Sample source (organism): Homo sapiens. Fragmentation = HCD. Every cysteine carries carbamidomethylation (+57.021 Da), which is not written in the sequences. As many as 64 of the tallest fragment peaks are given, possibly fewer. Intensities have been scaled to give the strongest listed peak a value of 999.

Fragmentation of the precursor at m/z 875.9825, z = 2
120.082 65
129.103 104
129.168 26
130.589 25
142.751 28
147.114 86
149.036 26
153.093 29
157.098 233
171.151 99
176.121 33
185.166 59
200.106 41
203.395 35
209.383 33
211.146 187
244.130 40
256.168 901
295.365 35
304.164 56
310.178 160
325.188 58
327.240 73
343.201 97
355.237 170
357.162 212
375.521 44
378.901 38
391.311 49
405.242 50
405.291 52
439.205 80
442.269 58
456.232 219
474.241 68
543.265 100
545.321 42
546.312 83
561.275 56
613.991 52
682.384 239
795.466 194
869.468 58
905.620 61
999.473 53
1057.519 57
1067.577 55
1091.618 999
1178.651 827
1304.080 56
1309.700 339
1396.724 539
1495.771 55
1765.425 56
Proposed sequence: GVVVSMSPAQLGTTIYK
Confidence: confident, 99%
PTMs: none
Monoisotopic mass: 1749.9335 Da
Matched intensity: 67%
Bond coverage: 10 of 16
From protein: Succinate--CoA ligase [ADP/GDP-forming] subunit alpha, mitochondrial (SUCLG1, P53597)
Position in protein: 322-338
Species: Homo sapiens
Peak annotations:
y10 1091.618
b3 256.168
y11 1178.651
y13 1396.724
y12 1309.700
y6 682.384
b2 157.098
y7 795.466
b4 355.237
y2 310.178
a2 129.103
y1 147.114
y10 2+ 546.312
a4 327.240
b5 442.269
int AQ 200.106